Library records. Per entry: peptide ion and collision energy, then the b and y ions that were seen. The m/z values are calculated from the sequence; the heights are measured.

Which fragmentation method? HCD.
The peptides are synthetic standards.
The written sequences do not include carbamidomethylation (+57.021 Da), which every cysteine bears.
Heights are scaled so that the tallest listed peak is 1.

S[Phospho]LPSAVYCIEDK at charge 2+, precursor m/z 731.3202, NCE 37
147.113[0.190] y1
262.140[0.380] y2
281.090[0.020] b2
391.182[0.260] y3
504.266[0.260] y4
591.279[0.250] y10++
664.297[0.530] y5
827.360[1.000] y6
926.429[0.460] y7
997.466[0.520] y8
1084.498[0.940] y9
1181.551[0.310] y10

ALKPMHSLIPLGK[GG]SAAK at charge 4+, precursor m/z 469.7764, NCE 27
145.097[0.040] y3++
147.113[0.120] y1
185.128[0.080] b2
218.150[0.080] y2
289.187[0.060] y3
309.682[0.120] y5++
338.193[0.080] y6++
339.691[0.050] b6++
376.219[0.270] y4
383.207[0.090] b7++
439.749[0.330] b8++
443.261[0.290] y8++
496.292[1.000] b9++
499.803[0.030] y9++
500.962[0.020] b13+++
541.317[0.020] b5
544.818[0.140] b10++
564.659[0.020] y15+++
601.360[0.060] b11++
618.357[0.170] y5
629.871[0.030] b12++
675.378[0.610] y6
678.376[0.020] b6
765.408[0.010] b7
788.462[0.070] y7
878.492[0.050] b8
885.515[0.140] y8
991.576[0.110] b9

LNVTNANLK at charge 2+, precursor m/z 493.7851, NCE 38
147.113[0.450] y1
228.134[1.000] b2
260.197[0.240] y2
327.203[0.030] b3
374.240[0.270] y3
428.250[0.100] b4
445.277[0.270] y4
542.293[0.120] b5
559.320[0.380] y5
613.330[0.040] b6
660.367[0.660] y6
759.436[0.240] y7
873.479[0.150] y8

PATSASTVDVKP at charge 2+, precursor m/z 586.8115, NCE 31
116.071[0.610] y1
169.097[0.820] b2
244.166[0.570] y2
270.145[0.370] b3
343.234[0.230] y3
357.177[0.140] b4
428.214[0.270] b5
458.261[0.120] y4
515.246[0.120] b6
529.280[0.140] b11++
616.294[0.130] b7
658.377[0.070] y6
745.409[0.170] y7
816.446[0.130] y8
830.389[1.000] b9
903.478[0.190] y9
929.457[0.260] b10
1004.526[0.530] y10
1057.552[0.080] b11
1075.563[0.240] y11

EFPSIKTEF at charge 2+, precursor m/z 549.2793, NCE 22
166.086[0.070] y1
277.118[0.140] b2
402.219[0.030] b7++
411.224[1.000] y7++
484.758[0.020] y8++
524.271[0.110] y4
637.356[0.020] y5
724.388[0.050] y6
803.430[0.010] b7
821.440[0.380] y7
932.472[0.020] b8

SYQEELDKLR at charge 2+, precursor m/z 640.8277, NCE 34
175.119[0.250] y1
251.103[0.230] b2
288.203[0.120] y2
322.708[0.020] y5++
379.161[0.120] b3
387.229[0.030] y6++
416.298[0.590] y3
451.751[0.030] y7++
508.204[0.050] b4
515.780[0.150] y8++
531.325[0.310] y4
637.246[0.020] b5
644.409[0.390] y5
773.452[0.610] y6
902.494[1.000] y7
1030.553[0.630] y8

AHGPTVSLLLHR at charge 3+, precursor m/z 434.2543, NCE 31
156.593[0.040] y2++
175.119[0.370] y1
209.103[0.430] b2
213.135[0.070] y3++
266.125[0.130] b3
269.677[0.110] y4++
312.178[0.440] y2
325.666[0.030] b7++
326.219[0.030] y5++
369.735[0.040] y6++
425.262[1.000] y3
464.225[0.180] b5
518.319[0.020] y9++
538.346[0.960] y4
546.830[0.030] y10++
563.294[0.210] b6
650.326[0.220] b7
651.430[0.280] y5
738.462[0.500] y6
763.410[0.130] b8
837.531[0.080] y7
876.494[0.030] b9
938.578[0.070] y8

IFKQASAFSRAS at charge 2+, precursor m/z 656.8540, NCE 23
261.160[0.110] b2
333.188[0.020] y3
389.255[0.120] b3
420.220[0.070] y4
517.313[0.210] b4
526.778[1.000] y10++
567.289[0.120] y5
568.814[0.130] b10++
588.350[0.150] b5
600.312[0.290] y11++
604.333[0.250] b11++
638.326[0.130] y6
675.382[0.060] b6
725.358[0.300] y7
746.420[0.050] b7
796.395[0.380] y8
893.488[0.030] b8
924.453[0.470] y9
1052.548[0.110] y10

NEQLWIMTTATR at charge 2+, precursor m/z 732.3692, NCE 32
175.119[0.103] y1
244.093[0.190] b2
347.204[0.034] y3
372.151[0.552] b3
448.251[0.086] y4
485.235[0.172] b4
549.299[0.172] y5
671.315[0.052] b5
680.340[0.552] y6
793.424[0.638] y7
979.503[1.000] y8
1092.587[0.431] y9
1220.646[0.190] y10

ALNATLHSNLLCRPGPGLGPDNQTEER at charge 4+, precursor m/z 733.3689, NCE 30
175.119[0.261] y1
185.128[0.674] b2
299.171[0.239] b3
304.162[0.391] y2
370.208[0.109] b4
433.204[0.283] y3
461.741[0.022] b9++
471.256[0.065] b5
494.720[0.609] y8++
518.283[0.022] b10++
523.231[0.217] y9++
534.252[0.717] y4
656.810[0.043] y12++
662.310[0.283] y5
721.399[0.109] b7
732.891[0.130] b13++
776.353[0.522] y6
783.045[0.304] y21+++
808.431[0.087] b8
809.928[0.043] b15++
811.898[0.022] y15++
820.740[0.022] y22+++
854.422[0.174] y23+++
878.101[0.152] y24+++
886.965[0.326] b17++
891.380[0.304] y7
891.913[0.239] y16++
916.116[1.000] y25+++
922.474[0.109] b9
943.507[0.348] b18++
948.455[0.348] y17++
972.018[0.543] b19++
988.433[0.304] y8
1004.997[0.087] y18++
1035.558[0.152] b10
1045.454[0.239] y9
1062.019[0.109] y19++
1078.057[0.043] b21++
1105.535[0.413] y20++
1174.064[0.217] y21++
1230.606[0.065] y22++

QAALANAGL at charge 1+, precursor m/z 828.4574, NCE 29
200.103[0.256] b2
271.140[0.535] b3
384.224[0.651] b4
445.241[0.326] y5
455.261[0.721] b5
558.325[0.395] y6
569.304[0.535] b6
640.341[1.000] b7

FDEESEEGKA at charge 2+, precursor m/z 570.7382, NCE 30
218.150[0.070] y2
263.103[1.000] b2
275.171[0.390] y3
392.145[0.250] b3
404.214[0.240] y4
521.188[0.080] b4
533.257[0.140] y5
620.289[0.650] y6
749.331[0.560] y7
878.374[0.950] y8
993.401[0.850] y9

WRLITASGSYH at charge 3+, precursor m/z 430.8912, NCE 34
156.077[1.000] y1
275.616[0.030] y5++
319.140[0.180] y2
335.705[0.020] b5++
343.188[0.230] b2
406.172[0.100] y3
456.272[0.250] b3
463.194[0.220] y4
550.226[0.290] y5
569.356[0.220] b4
621.263[0.090] y6
670.404[0.120] b5
722.310[0.030] y7
741.441[0.070] b6

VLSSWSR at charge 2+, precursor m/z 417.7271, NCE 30
175.119[0.050] y1
213.160[0.110] b2
262.151[0.020] y2
448.230[0.040] y3
535.262[0.100] y4
622.294[1.000] y5
735.378[0.200] y6